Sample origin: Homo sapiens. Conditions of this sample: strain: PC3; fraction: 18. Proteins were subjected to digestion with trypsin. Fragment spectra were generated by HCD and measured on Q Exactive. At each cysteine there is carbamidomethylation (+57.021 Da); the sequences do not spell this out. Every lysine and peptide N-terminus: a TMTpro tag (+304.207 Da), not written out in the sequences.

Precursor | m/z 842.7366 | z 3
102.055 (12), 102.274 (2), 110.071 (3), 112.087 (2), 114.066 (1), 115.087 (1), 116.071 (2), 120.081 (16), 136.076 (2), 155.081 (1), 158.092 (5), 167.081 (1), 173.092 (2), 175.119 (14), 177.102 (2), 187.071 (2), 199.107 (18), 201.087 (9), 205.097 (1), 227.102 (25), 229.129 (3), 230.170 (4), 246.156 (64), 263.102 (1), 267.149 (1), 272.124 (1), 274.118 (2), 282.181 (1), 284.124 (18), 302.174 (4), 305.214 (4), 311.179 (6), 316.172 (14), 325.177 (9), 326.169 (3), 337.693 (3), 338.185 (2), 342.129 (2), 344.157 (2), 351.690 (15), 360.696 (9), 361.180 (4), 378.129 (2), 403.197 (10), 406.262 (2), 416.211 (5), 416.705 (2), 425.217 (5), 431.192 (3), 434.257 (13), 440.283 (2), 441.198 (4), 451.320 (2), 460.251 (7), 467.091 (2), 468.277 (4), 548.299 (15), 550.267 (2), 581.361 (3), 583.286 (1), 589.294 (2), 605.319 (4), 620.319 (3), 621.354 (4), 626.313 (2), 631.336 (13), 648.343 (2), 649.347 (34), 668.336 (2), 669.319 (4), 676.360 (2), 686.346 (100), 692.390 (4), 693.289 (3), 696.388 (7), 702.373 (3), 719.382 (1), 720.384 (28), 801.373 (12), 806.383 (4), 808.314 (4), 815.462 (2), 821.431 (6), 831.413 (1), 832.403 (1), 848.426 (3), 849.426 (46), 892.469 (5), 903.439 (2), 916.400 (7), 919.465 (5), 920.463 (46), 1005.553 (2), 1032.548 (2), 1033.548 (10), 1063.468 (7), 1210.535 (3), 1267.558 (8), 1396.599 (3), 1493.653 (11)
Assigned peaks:
- 175.119: y1 +R
- 246.156: y2 +A
- 361.180: y3 +D
- 460.251: y4 +V
- 589.294: y5 +E
- 686.346: y6 +P
- 801.373: y7 +D
- 916.400: y8 +D
- 1063.468: y9 +F
- 1210.535: y10 +F
- 1267.558: y11 +G
- 1396.599: y12 +E
- 1493.653: y13 +P
- 434.257: b1 +E
- 548.299: b2 +N
- 649.347: b3 +T
- 720.384: b4 +A
- 849.426: b5 +E
- 920.463: b6 +A
- 1033.548: b7 +L
- 158.092: y1-NH3
- 229.129: y2-NH3
- 344.157: y3-NH3
- 668.336: y6-H2O
- 669.319: y6-NH3
- 631.336: b3-H2O
- 702.373: b4-H2O
- 831.413: b5-H2O
- 832.403: b5-NH3
- 903.439: b6-NH3
- 406.262: a1
- 621.354: a3
- 692.390: a4
- 821.431: a5
- 892.469: a6
- 1005.553: a7
- 155.081: int TA-H2O
- 173.092: int TA
- 177.102: int GF-CO
- 187.071: int EG
- 199.107: int PE-CO
- 201.087: int AE
- 205.097: int GF
- 227.102: int PE
- 263.102: int FD
- 272.124: int AEA
- 282.181: int ALP
- 284.124: int PEG
- 326.169: int PEV
- 342.129: int DPE
- 378.129: int FDD
- 431.192: int PEGF
- 441.198: int DPEV
- 693.289: int PEGFFD
- 102.055: Imm-E
- 112.087: Imm-R-NH3
- 120.081: Imm-F
- 305.214: whole tag
Proposed peptide: ENTAEALPEGFFDDPEVDAR (99%)
Modifications: only the fixed ones
Calculated mass: 2525.1883 Da
Error: -0.1 ppm
Cleavages seen: 19 of 19
Source protein: Zinc finger protein 830 (ZNF830, Q96NB3)
Taxon: Homo sapiens
Observed mass: 2525.188 Da
Residues whose order the peaks leave open: none